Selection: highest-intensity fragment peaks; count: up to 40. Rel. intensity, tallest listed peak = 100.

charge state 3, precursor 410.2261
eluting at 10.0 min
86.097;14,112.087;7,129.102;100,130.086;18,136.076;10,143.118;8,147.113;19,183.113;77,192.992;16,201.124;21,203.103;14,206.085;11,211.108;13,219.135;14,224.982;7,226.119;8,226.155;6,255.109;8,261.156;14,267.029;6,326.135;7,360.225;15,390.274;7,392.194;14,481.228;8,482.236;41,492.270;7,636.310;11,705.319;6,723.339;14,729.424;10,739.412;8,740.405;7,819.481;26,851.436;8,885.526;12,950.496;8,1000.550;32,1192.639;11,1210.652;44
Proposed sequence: EVDRPGSKVNK
Probability: 0.99
Modifications: none
Elemental formula: C51H89N17O18
Monoisotopic mass: 1227.6571 Da
Mass error: -0.6 ppm
Matched intensity: 51%
Assignments: 112.087 (immonium R-17), 129.102 (y1-18), 130.086 (y1-17), 147.113 (y1), 201.124 (a2), 211.108 (b2-18), 261.156 (y2), 326.135 (b3-18), 360.225 (y3), 482.236 (b4-18), 492.270 (y9-17(2+)), 636.310 (b6-18), 723.339 (b7-18), 729.424 (y7), 851.436 (b8-18), 885.526 (y8), 1000.550 (y9)

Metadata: Sample species: Homo sapiens. Conditions of this sample: material: leukemic blasts; clinical group: acute myeloid leukemia; extract: MHC class I peptides. The samples were not digested with a protease. Source instrument: Q Exactive HF.